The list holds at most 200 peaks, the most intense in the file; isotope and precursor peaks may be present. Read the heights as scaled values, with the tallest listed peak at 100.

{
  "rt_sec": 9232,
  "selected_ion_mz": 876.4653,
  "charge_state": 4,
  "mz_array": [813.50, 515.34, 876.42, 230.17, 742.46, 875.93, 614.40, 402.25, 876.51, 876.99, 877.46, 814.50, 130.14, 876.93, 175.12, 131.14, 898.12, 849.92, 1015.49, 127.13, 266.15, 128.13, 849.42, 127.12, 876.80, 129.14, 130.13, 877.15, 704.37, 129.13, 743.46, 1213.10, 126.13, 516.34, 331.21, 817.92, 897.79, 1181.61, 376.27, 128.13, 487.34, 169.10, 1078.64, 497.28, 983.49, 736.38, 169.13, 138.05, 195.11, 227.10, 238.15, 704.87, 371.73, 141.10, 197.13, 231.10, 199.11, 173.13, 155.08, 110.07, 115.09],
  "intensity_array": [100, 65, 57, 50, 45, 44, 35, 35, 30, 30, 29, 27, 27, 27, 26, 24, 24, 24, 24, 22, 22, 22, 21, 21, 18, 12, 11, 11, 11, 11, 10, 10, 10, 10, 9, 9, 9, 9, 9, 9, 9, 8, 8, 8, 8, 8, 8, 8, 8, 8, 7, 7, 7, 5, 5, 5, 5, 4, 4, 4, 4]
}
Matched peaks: 126.13 reporter | 127.12 reporter | 127.13 reporter | 128.13 reporter | 128.13 reporter | 129.13 reporter | 129.14 reporter | 130.13 reporter | 130.14 reporter | 131.14 reporter | 141.10 AP-CO internal | 155.08 PG internal | 169.10 AP internal | 169.13 PV-CO internal | 175.12 y1 | 195.11 PP internal | 197.13 PV internal | 199.11 TP internal | 227.10 PE internal | 230.17 intact tag | 231.10 TE internal | 266.15 APP internal | 331.21 b1 | 402.25 b2 | 487.34 a3 | 497.28 y5 | 515.34 b3 | 516.34 b3 isotope | 614.40 b4 | 704.37 y14-CH4SO^2 | 704.87 y14-CH4SO^2 isotope | 736.38 y14^2 | 742.46 b5 | 743.46 b5 isotope | 813.50 b6 | 814.50 b6 isotope | 849.42 y16^2 | 849.92 y16^2 isotope | 1078.64 b9 | 1213.10 y23^2
Best hit: (+229.16)-TALVQAPPAPVTVTETPEPAM(+15.99)PSGVYRPPGAR, probability 90%
Mods: a TMT 6/10/11-plex tag on the N-terminus and oxidation on M21 | Explained intensity: 67% | Bond coverage: 11 of 31 | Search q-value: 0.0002 | Measured neutral mass: 3501.832 Da | Residues the ladder does not order: P7-A9, P10-T16, P17-E18, P19-R27, P28-A31

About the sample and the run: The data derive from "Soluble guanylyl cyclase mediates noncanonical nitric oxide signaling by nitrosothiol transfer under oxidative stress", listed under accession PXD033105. Species listed for the study: Mus musculus and Rattus norvegicus. Proteins digested with trypsin, TMT 10-plex labelled, pooled, high-pH RP fractionated; biotinylated (formerly S-nitrosated) peptides enriched by avidin affinity; nano-LC C18 on Orbitrap, data-dependent CID MS/MS. The protease used was trypsin. Measurements were performed with Q Exactive HF as the instrument.